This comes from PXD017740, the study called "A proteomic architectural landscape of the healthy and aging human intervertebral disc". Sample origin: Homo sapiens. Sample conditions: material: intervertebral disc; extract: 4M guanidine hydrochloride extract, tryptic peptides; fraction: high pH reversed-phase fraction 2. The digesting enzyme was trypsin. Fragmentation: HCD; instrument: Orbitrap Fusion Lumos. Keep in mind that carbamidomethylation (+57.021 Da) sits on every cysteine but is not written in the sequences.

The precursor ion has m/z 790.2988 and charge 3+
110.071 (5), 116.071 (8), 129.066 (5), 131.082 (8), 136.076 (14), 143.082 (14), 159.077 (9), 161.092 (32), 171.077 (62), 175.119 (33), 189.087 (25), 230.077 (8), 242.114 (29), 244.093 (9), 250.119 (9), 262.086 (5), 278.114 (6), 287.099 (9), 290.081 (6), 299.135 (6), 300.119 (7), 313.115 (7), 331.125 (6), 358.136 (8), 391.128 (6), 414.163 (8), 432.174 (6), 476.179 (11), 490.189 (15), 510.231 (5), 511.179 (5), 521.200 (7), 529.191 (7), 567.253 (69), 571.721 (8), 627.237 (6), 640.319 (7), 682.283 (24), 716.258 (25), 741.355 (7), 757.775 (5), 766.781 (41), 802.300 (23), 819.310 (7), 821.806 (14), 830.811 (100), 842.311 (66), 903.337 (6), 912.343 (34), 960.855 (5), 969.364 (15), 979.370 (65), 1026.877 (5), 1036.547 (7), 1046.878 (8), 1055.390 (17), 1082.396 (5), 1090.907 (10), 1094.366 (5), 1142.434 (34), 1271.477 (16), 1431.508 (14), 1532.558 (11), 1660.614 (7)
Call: TSAGDNYGATCEYHCDGGYDR (99%)
Mods: only the fixed ones; Molecular formula: C95H133N29O39S2; Calculated monoisotopic mass: 2367.8757 Da; Intensity explained: 91%; Cleavages seen: 17 of 20; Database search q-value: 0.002; Source protein: Sushi repeat-containing protein SRPX2 (SRPX2, O60687); Protein's organism: Homo sapiens; Observed mass: 2367.875 Da; Specificity: one end was not made by the enzyme
Assigned peaks: 110.071 H immonium | 129.066 AG internal | 131.082 SA-CO internal | 136.076 Y immonium | 159.077 SA internal | 161.092 a2+ | 171.077 b2-H2O+ | 175.119 y1+ | 189.087 b2+ | 230.077 DN internal | 242.114 b3-H2O+ | 244.093 AGD internal | 250.119 NY-CO internal | 262.086 TC internal | 278.114 NY internal | 287.099 GDN internal | 290.081 CE internal | 299.135 b4-H2O+ | 331.125 SAGD internal | 358.136 AGDN internal | 391.128 TCE internal | 414.163 b5-H2O+ | 432.174 b5+ | 490.189 y8++ | 510.231 y4+ | 529.191 b6-NH3+ | 567.253 y5+ | 571.721 y9++ | 627.237 y10-H2O++ | 682.283 y6+ | 716.258 y11++ | 757.775 y12-H2O++ | 766.781 y12++ | 802.300 y13++ | 821.806 y14-H2O++ | 830.811 y14++ | 842.311 y7+ | 903.337 y15-H2O++ | 912.343 y15++ | 960.855 y16-NH3++ | 969.364 y16++ | 979.370 y8+ | 1026.877 y17++ | 1046.878 y18-NH3++ | 1055.390 y18++ | 1082.396 y19-NH3++ | 1090.907 y19++ | 1142.434 y9+ | 1271.477 y10+ | 1431.508 y11+ | 1532.558 y12+ | 1660.614 y14+